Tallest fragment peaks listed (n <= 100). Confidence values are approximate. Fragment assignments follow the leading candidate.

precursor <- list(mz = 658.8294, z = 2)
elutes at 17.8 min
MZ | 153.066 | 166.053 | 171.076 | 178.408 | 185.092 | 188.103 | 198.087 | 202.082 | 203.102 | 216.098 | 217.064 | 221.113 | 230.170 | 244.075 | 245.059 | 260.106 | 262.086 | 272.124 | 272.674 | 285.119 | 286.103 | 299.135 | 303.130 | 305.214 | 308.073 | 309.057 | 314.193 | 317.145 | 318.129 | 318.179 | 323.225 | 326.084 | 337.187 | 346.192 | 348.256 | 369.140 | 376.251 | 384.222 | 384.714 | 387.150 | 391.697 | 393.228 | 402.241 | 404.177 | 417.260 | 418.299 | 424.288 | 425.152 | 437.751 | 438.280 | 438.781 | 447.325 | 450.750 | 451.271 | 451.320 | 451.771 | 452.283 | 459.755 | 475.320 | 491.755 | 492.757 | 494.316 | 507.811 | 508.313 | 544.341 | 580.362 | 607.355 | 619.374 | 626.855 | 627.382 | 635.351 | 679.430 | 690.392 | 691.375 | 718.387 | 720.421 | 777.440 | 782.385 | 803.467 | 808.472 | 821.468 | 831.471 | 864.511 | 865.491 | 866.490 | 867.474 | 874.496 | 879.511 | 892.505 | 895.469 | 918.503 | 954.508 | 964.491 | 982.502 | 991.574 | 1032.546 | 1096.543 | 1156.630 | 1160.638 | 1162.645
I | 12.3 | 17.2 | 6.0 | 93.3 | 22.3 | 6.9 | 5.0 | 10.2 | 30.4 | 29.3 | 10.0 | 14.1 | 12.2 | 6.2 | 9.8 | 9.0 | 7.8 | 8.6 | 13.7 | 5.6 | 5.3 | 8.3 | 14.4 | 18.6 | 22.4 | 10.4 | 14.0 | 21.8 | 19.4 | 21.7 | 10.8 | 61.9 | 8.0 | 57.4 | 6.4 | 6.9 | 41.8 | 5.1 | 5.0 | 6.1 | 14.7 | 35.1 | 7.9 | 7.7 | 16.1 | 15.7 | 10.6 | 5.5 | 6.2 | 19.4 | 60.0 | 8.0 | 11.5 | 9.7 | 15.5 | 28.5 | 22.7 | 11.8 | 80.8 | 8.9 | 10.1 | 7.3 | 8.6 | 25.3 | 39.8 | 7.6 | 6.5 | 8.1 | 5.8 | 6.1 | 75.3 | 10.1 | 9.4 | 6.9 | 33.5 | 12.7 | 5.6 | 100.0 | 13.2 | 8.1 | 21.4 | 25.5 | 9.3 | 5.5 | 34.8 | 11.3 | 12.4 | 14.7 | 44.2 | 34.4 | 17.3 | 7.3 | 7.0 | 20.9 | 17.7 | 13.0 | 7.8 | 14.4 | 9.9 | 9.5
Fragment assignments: 221.113 is y2+ +TT; 376.251 is b1+ +(tmtpro)-A; 475.320 is b2+ +V; 635.351 is b3+ +C(cam); 782.385 is b4+ +M(ox); 895.469 is b5+ +L; 982.502 is b6+ +S; 1096.543 is b7+ +N; 203.102 is y2-H2O+; 317.145 is y3-H2O+; 318.129 is y3-NH3+; 404.177 is y4-H2O+; 718.387 is b4-CH4SO+; 831.471 is b5-CH4SO+; 918.503 is b6-CH4SO+; 964.491 is b6-H2O+; 1032.546 is b7-CH4SO+; 348.256 is a1+; 447.325 is a2+; 607.355 is a3+; 867.474 is a5+; 954.508 is a6+; 285.119 is internal SNT-H2O; 303.130 is internal SNT; 305.214 is whole tag
Match: (tmtpro)-AVC(cam)M(ox)LSNTT
Certainty: 0.99
Runners-up: n/a
Chemical formula: C47[13C]7H94N12[15N]2O19S2
Backbone bonds with an ion: 7 of 8
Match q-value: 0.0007
Observed mass: 1315.644 Da
Specificity: one end was not made by the enzyme
Stretches of unproven order: none

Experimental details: Sample origin: Homo sapiens. Protease used: trypsin. The measurements used Orbitrap Fusion Lumos as the mass spectrometer and HCD for fragmentation.